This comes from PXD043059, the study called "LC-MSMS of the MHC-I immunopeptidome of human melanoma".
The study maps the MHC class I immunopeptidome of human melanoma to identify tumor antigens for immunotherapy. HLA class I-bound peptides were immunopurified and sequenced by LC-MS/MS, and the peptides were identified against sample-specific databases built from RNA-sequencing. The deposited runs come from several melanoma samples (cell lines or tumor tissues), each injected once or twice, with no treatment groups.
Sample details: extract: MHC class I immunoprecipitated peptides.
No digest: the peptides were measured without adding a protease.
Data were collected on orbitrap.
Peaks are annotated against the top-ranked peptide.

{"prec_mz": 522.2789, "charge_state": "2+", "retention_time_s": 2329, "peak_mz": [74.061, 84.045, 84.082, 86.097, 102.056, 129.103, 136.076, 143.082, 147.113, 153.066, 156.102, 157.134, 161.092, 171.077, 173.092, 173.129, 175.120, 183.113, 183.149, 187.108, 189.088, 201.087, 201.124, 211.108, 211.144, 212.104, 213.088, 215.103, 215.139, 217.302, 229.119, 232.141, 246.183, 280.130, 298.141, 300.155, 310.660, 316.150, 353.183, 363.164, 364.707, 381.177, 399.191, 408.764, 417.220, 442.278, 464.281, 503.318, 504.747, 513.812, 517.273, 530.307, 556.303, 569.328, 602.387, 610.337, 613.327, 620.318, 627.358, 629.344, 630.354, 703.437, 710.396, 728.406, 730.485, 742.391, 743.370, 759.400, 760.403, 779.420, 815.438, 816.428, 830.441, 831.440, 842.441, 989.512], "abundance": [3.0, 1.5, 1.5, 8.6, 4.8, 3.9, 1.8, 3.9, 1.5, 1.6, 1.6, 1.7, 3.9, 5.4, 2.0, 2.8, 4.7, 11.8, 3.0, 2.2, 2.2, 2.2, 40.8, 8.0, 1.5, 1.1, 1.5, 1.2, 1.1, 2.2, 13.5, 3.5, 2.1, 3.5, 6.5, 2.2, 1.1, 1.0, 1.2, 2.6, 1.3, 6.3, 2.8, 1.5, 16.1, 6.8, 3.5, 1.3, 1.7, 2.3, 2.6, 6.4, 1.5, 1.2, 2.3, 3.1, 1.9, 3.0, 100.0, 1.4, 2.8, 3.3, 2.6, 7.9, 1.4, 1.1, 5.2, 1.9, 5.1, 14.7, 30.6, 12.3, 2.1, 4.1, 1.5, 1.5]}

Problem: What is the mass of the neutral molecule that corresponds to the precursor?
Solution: Result 1042.543 Da; calc: (m/z − 1.00728) × 2.

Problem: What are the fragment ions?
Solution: y1 +R at 175.120 | y2 +G at 232.141 | y4 +GQ at 417.220 | y5 +L at 530.307 | y6 +P at 627.358 | y7 +T at 728.406 | y7++ at 364.707 | y8 +S at 815.438 | b2 +EV at 229.119 | b3 +S at 316.150 | y6-NH3 at 610.337 | y7-H2O at 710.396 | b2-H2O at 211.108 | b3-H2O at 298.141 | b4-H2O at 399.191 | a1 at 102.056 | a2 at 201.124 | internal ST-CO at 161.092 | internal ST-H2O at 171.077 | internal PL-CO at 183.149 | internal VS at 187.108 | internal ST at 189.088 | internal PL at 211.144 | T immonium at 74.061 | E-H2O immonium at 84.045 | L/I immonium at 86.097

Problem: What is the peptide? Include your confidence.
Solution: EVSTPLGQGR
How sure: firm